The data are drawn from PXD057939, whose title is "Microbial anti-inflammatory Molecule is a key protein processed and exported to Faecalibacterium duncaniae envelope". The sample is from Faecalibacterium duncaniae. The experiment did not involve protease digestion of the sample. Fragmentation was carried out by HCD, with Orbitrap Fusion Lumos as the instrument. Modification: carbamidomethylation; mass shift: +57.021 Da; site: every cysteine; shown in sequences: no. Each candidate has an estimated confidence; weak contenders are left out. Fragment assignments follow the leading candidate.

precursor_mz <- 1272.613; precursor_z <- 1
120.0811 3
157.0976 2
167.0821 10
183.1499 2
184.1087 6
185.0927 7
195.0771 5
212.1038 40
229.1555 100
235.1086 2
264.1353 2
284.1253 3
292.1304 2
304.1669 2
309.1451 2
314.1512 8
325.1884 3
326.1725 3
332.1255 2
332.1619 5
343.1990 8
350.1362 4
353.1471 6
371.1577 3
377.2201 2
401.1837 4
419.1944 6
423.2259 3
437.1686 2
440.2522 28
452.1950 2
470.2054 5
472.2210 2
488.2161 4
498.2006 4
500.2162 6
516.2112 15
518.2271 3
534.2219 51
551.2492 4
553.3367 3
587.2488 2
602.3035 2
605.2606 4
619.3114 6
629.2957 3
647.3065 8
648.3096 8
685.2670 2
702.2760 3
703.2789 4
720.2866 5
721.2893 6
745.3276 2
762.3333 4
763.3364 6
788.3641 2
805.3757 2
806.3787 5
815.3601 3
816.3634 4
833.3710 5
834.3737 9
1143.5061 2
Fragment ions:
  120.08 imm. F
  229.16 y2
  284.13 b3
  314.15 internal-PSF-H2O
  325.19 y3-H2O
  326.17 internal-DIP
  332.13 internal-FSD-H2O
  332.16 internal-PSF
  343.20 y3
  350.14 internal-FSD
  371.16 b4
  419.19 internal-PSFS
  437.17 internal-SFSD
  440.25 y4
  518.23 b5
  534.22 internal-PSFSD
  553.34 y5
  587.25 b6-H2O
  605.26 b6
  647.31 internal-PSFSDI
  702.28 b7-H2O
  720.29 b7
  805.38 a8
  815.36 b8-H2O
  833.37 b8
Putative peptide: DAPSFSDIPNPI (very strong)
Modified residues: none | Formula: C57H85N13O20 | Monoisotopic mass: 1271.6034 Da | Intensity explained: 56% | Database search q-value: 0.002 | Residues whose order the peaks leave open: D1-P3, P11-I12